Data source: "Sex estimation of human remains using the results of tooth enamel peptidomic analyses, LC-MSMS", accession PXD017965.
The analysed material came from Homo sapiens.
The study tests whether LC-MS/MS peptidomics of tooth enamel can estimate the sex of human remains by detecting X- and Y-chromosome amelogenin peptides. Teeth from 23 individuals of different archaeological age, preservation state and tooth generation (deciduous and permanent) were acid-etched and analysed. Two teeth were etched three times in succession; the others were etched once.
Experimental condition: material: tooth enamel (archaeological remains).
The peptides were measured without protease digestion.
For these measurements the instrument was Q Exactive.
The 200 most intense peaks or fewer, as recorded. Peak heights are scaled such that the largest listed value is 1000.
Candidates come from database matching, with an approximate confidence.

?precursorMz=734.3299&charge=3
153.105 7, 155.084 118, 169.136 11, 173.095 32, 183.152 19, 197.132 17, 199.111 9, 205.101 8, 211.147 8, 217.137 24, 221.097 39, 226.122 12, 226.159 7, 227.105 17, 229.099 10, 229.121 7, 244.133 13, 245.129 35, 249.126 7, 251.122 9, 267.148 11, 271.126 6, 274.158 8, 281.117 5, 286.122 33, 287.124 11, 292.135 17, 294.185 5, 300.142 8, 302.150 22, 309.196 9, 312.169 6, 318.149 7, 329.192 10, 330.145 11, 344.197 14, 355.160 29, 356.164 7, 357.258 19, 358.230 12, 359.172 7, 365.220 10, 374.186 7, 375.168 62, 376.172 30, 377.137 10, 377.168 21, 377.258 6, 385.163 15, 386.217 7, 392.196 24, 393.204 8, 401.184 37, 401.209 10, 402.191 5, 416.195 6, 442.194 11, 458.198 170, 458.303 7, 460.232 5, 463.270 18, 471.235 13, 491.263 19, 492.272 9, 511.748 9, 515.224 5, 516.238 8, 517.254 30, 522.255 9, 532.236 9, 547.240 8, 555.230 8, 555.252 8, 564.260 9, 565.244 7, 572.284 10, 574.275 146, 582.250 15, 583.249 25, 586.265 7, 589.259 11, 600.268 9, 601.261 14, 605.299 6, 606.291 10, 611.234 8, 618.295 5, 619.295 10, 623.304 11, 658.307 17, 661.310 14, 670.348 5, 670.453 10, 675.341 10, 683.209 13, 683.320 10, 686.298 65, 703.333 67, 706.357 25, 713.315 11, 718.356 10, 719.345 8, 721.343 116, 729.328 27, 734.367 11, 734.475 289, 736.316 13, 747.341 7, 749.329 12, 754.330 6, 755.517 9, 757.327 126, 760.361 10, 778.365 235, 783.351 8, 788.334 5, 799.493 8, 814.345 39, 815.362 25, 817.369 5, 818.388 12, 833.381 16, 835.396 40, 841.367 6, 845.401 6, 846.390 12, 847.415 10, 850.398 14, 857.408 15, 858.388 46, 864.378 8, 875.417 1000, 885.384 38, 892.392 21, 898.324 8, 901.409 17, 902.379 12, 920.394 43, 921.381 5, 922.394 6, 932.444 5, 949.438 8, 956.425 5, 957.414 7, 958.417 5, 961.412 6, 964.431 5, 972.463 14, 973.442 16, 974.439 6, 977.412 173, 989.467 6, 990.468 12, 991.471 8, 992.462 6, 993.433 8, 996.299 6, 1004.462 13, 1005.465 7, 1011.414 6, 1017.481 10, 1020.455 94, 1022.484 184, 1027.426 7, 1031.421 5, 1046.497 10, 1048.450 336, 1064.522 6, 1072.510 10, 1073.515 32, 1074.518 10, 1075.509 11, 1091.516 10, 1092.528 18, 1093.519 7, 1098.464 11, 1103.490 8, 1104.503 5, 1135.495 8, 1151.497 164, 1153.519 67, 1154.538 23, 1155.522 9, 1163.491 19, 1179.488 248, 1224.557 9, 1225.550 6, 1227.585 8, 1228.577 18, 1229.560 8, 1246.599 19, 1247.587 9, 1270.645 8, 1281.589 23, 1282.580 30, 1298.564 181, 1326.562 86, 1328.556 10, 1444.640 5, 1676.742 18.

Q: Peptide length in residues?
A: The peptide is 21 residues long.

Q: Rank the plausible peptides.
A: GREDPMAYGAMFPGFGGMRPG
P(correct): 99%

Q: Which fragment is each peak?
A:
y3 +RPG	329.19
y4 +M	460.23
y5 +G	517.25
y6 +G	574.28
y7 +F	721.34
y8 +G	778.37
y9 +P	875.42
y10 +F	1022.48
y10 2+	511.75
y11 +M	1153.52
y12 +A	1224.56
y13 +G	1281.59
y14 +Y	1444.64
b4	458.20
b5 +P	555.25
b7 +MA	757.33
b8 +Y	920.39
b9 +G	977.41
b10 +A	1048.45
b11 +M	1179.49
b12 +F	1326.56
y3-NH3	312.17
y9-NH3	858.39
b8-H2O	902.38
b10-NH3	1031.42
a7	729.33
a8	892.39
a10	1020.46
a11	1151.50
a12	1298.56
PM internal	229.10
FP internal	245.13
FPG internal	302.15
PGFG internal	359.17
GGMR internal	402.19
PGFGG internal	416.20
y12 isotope	1225.55